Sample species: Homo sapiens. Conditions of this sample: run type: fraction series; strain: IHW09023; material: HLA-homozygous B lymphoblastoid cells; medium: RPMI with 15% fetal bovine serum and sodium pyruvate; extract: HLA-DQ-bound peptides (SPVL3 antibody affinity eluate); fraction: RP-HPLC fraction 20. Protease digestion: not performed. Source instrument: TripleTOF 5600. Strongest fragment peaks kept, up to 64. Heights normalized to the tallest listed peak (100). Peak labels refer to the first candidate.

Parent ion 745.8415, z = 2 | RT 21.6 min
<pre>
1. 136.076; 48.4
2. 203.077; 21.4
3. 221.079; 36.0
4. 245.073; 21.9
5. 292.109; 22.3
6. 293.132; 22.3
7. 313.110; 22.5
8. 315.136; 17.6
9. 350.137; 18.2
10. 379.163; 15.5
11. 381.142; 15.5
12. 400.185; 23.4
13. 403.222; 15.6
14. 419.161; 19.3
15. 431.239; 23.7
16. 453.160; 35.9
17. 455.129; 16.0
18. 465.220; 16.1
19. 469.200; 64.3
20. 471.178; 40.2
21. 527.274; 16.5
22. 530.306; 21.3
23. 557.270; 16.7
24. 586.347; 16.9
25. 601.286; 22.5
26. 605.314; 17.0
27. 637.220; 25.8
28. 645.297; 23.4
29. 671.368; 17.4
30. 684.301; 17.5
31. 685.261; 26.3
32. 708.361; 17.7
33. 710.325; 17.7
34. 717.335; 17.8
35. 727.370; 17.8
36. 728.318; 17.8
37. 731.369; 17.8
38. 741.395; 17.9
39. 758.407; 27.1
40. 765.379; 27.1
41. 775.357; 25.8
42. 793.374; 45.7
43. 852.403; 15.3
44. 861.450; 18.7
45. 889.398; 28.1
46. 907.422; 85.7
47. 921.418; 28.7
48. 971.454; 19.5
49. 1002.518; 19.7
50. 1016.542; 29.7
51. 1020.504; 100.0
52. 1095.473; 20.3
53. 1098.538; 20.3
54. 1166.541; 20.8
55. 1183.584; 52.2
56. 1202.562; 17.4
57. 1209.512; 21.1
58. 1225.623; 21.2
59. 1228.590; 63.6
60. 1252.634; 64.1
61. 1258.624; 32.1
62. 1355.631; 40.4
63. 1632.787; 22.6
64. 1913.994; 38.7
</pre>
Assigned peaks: y2 +SD 221.08, y4 +YS 471.18, y11 1228.59, b3 +DFS 350.14, b7 793.37, b8 +N 907.42, b9 +I 1020.50, b10 +Y 1183.58, y4-H2O 453.16, b4-H2O 419.16, b7-H2O 775.36, b8-H2O 889.40, b10-NH3 1166.54, a7 765.38, Y immonium 136.08
Candidate: DFSSKLDNIYSSD 99%
Elemental formula: C64H95N15O26
Monoisotopic mass: 1489.6573 Da
Protein match: Apolipoprotein B-100 (APOB, P04114)
Location: 1765-1777
Measured neutral mass: 1489.668 Da